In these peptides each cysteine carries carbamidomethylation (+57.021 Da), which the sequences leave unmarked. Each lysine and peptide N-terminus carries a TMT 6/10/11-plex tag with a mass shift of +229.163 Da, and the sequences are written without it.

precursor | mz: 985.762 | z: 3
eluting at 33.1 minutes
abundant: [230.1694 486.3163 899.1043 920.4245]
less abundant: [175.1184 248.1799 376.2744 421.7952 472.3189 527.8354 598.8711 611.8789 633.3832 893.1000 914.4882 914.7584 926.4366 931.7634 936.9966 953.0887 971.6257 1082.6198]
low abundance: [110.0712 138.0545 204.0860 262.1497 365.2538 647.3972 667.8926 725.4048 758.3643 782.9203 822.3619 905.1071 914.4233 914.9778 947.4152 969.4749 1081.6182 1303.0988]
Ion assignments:
175.1184: y1
822.3619: y6
365.2538: b3++
421.7952: b4++
971.6257: b5
486.3163: b5++
598.8711: b7++
758.3643: y6-CH4SO
633.3832: b8-H3PO4++
953.0887: precursor-H3PO4+++
230.1694: cleaved tag
Top hit: AAKLEPQS[+79.9663]S[+79.9663]DDEEDELEM[+15.9949]ER
Probability: 90%
Formula: C109[13C]8H191N27[15N]2O53P2S | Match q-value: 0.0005 | Species: Danio rerio | Order taken from the database: A1-K3, P6-Q7, S8-D14, E15-E19

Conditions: This sample is of Danio rerio origin. Digestion enzyme: trypsin. Setup: Q Exactive Plus, HCD.